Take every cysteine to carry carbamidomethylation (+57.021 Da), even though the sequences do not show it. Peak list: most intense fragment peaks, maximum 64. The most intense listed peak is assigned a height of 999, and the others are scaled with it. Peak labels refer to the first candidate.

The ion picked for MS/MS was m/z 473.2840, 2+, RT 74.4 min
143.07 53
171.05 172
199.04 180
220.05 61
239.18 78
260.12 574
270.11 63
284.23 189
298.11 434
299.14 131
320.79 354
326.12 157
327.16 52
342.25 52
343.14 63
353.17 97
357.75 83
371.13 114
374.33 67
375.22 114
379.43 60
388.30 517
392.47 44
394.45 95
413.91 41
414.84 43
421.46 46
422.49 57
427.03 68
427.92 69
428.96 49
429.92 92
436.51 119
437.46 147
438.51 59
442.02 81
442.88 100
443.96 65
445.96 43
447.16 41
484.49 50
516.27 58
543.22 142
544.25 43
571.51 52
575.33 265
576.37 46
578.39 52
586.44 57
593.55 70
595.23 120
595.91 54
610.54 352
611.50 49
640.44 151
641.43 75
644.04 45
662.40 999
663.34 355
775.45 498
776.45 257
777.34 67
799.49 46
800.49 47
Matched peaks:
- 260.12: y2 +IK
- 375.22: y3 +D
- 575.33: y5 +LS
- 662.40: y6 +S
- 775.45: y7 +I
- 388.30: y7²⁺
- 171.05: b2 +GL
- 284.23: b3 +I
- 371.13: b4 +S
- 799.49: b8
- 353.17: b4-H2O
- 143.07: a2
- 576.37: y5+i
- 663.34: y6+i
- 776.45: y7+i
Hits:
1. GLISLSDIK (99%)
PTMs: none
Theoretical neutral mass: 944.5542 Da
Intensity explained: 48%
Bonds covered: 6 of 8
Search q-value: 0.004
Protein: Endo-1,4-beta-glucanase (celM, Q601F0)
Termini: one end was not made by the enzyme
Stretches of unproven order: G1-L2, L5-S6

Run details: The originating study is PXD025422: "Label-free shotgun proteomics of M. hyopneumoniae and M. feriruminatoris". Species listed for the study: Mesomycoplasma hyopneumoniae 232 and Mycoplasma feriruminatoris. Sample details: strain: 232; material: cells; medium: Hayflick medium without glucose with 0.5% sodium pyruvate; time: 48 h growth. Digested with trypsin. Fragmentation by CID; spectra measured on LTQ Orbitrap Velos. Low-resolution MS/MS; allow 0.5 m/z on fragment masses.